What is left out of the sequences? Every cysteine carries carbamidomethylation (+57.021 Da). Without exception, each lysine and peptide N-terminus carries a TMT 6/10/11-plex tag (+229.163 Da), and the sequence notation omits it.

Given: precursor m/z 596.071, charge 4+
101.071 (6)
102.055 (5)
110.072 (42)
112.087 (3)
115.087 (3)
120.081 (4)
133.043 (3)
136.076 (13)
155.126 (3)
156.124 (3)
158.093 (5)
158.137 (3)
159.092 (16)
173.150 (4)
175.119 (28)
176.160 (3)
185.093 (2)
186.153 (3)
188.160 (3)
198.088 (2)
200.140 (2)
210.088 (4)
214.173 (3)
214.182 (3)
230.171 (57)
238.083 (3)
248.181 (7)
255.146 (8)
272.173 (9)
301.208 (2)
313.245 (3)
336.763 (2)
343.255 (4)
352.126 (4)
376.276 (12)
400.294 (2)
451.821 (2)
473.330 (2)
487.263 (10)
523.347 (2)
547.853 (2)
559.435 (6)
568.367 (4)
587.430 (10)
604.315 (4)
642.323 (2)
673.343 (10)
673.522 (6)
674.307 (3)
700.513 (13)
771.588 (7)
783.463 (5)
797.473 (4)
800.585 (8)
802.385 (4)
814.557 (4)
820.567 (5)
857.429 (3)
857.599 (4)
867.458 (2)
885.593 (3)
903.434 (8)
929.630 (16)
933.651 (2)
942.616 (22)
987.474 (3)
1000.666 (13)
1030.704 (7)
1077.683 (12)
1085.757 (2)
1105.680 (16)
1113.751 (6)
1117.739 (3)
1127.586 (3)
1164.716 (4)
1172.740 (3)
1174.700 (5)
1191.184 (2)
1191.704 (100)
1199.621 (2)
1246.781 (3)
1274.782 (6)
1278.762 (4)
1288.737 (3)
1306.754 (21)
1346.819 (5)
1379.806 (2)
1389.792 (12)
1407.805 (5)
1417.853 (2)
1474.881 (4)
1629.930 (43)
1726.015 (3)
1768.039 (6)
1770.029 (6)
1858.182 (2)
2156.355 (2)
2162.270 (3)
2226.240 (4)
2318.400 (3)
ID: KLNAGYSNTATEWSQPR
Estimated probability: 0.99
Monoisotopic mass: 2380.2541 Da
Share of listed intensity explained: 42%
Bonds covered: 14 of 16
Order not fixed by the main ion series: S7-N8, S14-Q15
Peak assignments: 230.171 (whole tag), 175.119 (y(1)), 942.616 (b(5)), 1306.754 (b(8)), 159.092 (Imm-W), 1105.680 (b(6)), 136.076 (Imm-Y), 700.513 (b(2)), 1077.683 (a(6)), 1389.792 (b(9)-H2O), 487.263 (y(4)), 587.430 (b(1)), 673.343 (y(5)), 272.173 (y(2)), 255.146 (y(2)-NH3), 903.434 (y(7)), 559.435 (a(1)), 101.071 (Imm-Q), 158.093 (y(1)-NH3), 1174.700 (b(7)-H2O), 102.055 (Imm-E), 1407.805 (b(9)), 802.385 (y(6)), 1278.762 (a(8)), 814.557 (b(3)), 857.599 (a(4)), 885.593 (b(4)), 112.087 (Imm-R-NH3), 1288.737 (b(8)-H2O), 1379.806 (a(9))

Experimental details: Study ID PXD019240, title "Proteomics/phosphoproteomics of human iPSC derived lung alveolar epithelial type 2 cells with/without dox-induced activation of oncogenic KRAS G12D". Organism(s): Homo sapiens. The protein sample was treated with trypsin for digestion. Spectra from Q Exactive HF-X. Fragment peaks have been charge-reduced to 1+ wherever their charge could be determined.